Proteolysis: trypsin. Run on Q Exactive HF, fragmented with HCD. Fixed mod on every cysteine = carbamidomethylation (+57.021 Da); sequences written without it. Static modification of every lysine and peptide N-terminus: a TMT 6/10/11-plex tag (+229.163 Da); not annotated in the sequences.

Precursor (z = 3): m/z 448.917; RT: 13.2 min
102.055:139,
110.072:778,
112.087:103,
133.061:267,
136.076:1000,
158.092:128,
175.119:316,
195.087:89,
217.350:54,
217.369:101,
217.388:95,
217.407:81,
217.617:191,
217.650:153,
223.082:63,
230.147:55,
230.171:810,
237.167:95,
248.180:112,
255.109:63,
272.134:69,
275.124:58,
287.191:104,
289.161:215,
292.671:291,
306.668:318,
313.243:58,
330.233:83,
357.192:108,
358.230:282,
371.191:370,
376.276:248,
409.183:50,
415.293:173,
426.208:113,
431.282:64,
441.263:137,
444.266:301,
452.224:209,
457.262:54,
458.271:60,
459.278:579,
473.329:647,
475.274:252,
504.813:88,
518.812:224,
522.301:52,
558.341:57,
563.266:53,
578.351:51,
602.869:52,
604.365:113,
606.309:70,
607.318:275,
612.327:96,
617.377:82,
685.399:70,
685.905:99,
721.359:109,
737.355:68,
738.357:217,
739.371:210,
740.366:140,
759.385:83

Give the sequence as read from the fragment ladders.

Precursor (3+) at m/z 448.917: neutral mass 1343.729 Da.

From a start of water plus a proton (19.018), the y ions read from the C-terminal end:
y1 376.276: +357.258 = K(+229.16)
y2 473.329: +97.053 = P
y3 604.365: +131.036 = M
Interval from the last y ion to the full peptide (MH+): 740.37 = a gap, not read here

b series | from N-terminus | start H+ (1.007):
b1 287.191: +286.184 = G with the terminal +229.16
b3 475.274: +188.083 = maybe S + T; order not shown
b4 612.327: +137.053 = H

Given the precursor mass, the b ion at 612.327 and the y ion at 604.365 break bonds that are 129.05 apart: E

Sequence with mass gaps: G[188.083]HEMPK.

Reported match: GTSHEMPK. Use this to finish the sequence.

188.083: TS, 188.080 by calculation
Whole peptide: calculated 1343.727 Da, measured 1343.729.

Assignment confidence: 98%
Fragment ions: 230.171 tag ion; 110.072 immonium H; 473.329 y2; 371.191 b5^2; 306.668 b4^2; 475.274 b3; 376.276 y1; 102.055 immonium E; 604.365 y3; 287.191 b1; 612.327 b4; 237.167 y2^2; 457.262 b3-H2O